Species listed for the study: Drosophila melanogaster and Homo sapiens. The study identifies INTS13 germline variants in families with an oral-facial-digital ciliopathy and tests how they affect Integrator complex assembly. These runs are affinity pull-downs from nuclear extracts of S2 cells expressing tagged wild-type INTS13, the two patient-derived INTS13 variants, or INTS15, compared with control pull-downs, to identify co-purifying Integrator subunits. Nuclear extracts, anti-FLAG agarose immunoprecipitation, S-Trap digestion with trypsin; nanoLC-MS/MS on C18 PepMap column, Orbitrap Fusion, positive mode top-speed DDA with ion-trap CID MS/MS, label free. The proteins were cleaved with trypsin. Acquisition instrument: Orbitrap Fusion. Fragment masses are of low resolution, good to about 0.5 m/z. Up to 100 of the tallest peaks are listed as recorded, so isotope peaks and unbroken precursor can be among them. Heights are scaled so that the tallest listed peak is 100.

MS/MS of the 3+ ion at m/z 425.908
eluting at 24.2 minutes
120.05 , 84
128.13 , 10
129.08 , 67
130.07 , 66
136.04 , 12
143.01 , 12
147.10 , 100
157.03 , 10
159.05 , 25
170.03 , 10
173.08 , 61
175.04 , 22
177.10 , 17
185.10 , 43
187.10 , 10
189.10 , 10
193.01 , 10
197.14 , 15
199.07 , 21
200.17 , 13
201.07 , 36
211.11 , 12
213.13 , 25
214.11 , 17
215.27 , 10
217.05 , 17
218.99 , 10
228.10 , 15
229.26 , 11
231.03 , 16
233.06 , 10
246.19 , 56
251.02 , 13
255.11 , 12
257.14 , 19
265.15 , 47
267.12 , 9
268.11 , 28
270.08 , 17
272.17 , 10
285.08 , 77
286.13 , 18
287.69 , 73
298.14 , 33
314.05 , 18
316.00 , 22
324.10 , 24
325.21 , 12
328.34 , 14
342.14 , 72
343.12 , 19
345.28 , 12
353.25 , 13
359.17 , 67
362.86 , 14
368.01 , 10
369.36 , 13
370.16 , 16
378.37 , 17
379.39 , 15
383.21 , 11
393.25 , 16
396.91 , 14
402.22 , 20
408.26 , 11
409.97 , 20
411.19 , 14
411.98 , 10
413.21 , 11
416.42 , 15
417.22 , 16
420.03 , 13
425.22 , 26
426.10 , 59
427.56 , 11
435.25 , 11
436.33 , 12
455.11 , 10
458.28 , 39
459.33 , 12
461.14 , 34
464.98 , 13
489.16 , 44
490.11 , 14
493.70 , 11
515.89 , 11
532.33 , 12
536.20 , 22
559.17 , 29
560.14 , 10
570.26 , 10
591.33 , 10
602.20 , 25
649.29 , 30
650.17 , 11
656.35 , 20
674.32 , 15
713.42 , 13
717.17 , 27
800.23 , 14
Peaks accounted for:
147.10	y1
246.19	y2
359.17	y3
458.28	y4
674.32	y6
285.08	b2
342.14	b3
489.16	b4
602.20	b5
515.89	b9++
129.08	y1-H2O
228.10	y2-H2O
324.10	b3-H2O
120.05	imm. F
490.11	b4 isotope
Peptide candidates:
1. FHGFIDTVLVK, 99%
Modified residues: none | Matched intensity: 31% | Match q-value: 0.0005 | Stretches of unproven order: F1-H2, D6-T7